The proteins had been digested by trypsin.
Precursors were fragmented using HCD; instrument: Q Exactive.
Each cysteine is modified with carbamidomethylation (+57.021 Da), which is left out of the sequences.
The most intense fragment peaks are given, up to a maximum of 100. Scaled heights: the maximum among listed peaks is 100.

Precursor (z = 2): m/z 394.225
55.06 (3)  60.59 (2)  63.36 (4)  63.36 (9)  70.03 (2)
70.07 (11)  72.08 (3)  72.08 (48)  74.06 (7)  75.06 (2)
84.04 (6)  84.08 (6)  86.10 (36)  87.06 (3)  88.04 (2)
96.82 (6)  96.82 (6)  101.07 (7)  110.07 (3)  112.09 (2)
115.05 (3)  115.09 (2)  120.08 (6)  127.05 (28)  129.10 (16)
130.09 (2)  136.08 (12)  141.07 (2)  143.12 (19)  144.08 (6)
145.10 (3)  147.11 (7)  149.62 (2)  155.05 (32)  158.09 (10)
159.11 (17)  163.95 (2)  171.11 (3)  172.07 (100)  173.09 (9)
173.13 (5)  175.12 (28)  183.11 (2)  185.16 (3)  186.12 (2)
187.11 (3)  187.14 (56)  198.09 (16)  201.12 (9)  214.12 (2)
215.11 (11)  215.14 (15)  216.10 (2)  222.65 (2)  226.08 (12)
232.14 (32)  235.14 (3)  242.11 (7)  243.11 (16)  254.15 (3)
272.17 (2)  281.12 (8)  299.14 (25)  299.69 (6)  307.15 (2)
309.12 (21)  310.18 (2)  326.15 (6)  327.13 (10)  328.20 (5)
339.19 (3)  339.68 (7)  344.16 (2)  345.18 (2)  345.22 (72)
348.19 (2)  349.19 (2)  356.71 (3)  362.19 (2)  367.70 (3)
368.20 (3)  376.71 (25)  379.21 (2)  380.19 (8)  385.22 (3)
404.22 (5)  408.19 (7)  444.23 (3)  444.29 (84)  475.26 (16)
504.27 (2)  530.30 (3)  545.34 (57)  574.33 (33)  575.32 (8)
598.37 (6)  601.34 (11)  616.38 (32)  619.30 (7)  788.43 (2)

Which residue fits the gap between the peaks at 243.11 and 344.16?
It works out to 101.05, which fits threonine (T) (residue mass 101.05).

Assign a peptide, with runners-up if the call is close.
GNATVIGR
Reliability: almost certain

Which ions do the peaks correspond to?
175.12: y(1) | 232.14: y(2) | 345.22: y(3) | 444.29: y(4) | 222.65: y(4)^2 | 545.34: y(5) | 616.38: y(6) | 172.07: b(2) | 243.11: b(3) | 344.16: b(4) | 158.09: y(1)-NH3 | 328.20: y(3)-NH3 | 598.37: y(6)-H2O | 299.69: y(6)-H2O^2 | 356.71: y(7)-H2O^2 | 155.05: b(2)-NH3 | 226.08: b(3)-NH3 | 326.15: b(4)-H2O | 327.13: b(4)-NH3 | 144.08: a(2) | 215.11: a(3) | 385.22: p-H2O^2 | 143.12: internal IG-CO | 145.10: internal AT-CO | 171.11: internal IG | 173.09: internal AT | 173.13: internal TV-CO | 183.11: internal TV-H2O | 201.12: internal TV | 72.08: Imm-V | 74.06: Imm-T | 86.10: Imm-L/I | 87.06: Imm-N | 112.09: Imm-R-NH3

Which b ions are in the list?
b2, b3 and b4.